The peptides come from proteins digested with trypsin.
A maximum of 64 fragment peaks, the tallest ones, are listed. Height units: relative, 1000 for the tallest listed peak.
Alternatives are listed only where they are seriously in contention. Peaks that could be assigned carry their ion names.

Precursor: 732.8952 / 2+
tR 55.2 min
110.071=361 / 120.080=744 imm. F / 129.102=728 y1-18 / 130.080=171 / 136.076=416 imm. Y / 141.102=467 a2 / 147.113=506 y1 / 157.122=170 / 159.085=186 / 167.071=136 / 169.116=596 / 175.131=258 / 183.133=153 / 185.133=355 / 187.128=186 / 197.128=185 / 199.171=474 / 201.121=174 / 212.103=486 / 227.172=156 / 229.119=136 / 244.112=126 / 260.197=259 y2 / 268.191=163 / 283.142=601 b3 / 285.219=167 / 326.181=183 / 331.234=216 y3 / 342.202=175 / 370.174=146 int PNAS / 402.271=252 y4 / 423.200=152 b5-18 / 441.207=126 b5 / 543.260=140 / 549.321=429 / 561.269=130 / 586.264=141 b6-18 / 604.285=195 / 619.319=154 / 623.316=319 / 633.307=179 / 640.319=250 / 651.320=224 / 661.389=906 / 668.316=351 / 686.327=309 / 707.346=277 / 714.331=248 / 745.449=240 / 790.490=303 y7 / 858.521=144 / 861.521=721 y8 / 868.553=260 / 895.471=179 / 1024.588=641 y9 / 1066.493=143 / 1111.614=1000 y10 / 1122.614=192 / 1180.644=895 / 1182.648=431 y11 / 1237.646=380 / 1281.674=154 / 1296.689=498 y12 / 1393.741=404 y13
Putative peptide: APNASYAQIFAALK
Match confidence: 99%
Formula: C68H105N17O19; Matched intensity: 43%; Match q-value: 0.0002; Order taken from the database: Q8-F10